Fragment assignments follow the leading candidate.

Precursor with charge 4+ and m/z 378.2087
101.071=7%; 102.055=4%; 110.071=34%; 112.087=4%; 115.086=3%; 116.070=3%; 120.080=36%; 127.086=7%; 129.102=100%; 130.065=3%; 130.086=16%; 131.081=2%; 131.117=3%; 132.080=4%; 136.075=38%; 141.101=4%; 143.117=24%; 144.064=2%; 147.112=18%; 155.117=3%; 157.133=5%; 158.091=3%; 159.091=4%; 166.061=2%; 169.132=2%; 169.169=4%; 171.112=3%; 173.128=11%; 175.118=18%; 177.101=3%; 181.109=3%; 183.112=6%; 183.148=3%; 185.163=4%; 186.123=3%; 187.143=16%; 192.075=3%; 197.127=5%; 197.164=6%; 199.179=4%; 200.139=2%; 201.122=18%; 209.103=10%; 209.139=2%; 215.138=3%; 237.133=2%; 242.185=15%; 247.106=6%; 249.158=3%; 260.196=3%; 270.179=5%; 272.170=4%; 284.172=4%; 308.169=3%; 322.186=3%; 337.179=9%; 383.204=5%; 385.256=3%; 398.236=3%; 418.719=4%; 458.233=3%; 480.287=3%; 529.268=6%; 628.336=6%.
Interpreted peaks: 147.11: y1+, 284.17: y2+, 458.23: y4+, 529.27: y5+, 628.34: y6+, 383.20: y7++, 418.72: y8++, 270.18: b2+, 398.24: b3+, 130.09: y1-NH3+, 177.10: y3-H2O++, 129.10: a1+, 242.19: a2+, 143.12: VA-CO internal, 171.11: VA internal, 181.11: AH-CO internal, 209.10: AH internal, 209.14: HV-CO internal, 237.13: HV internal, 308.17: AHV internal, 322.19: LAH internal, 101.07: imm. Q, 110.07: imm. H, 136.08: imm. Y
Suggested sequence: [+57.0215]-VIQYLAHVASSHK - 70%

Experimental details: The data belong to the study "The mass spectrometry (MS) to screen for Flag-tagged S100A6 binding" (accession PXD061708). The biological source of the sample is Homo sapiens. Sample details: strain: HEK-293T; material: cell lysate; treatment: anti-Flag pull-down of Flag-S100A6; genotype: overexpression of Flag-S100A6; extract: anti-Flag immunoprecipitate, SDS-PAGE gel band. The proteins underwent trypsin digestion. The instrument was Q Exactive, and the fragmentation method was HCD.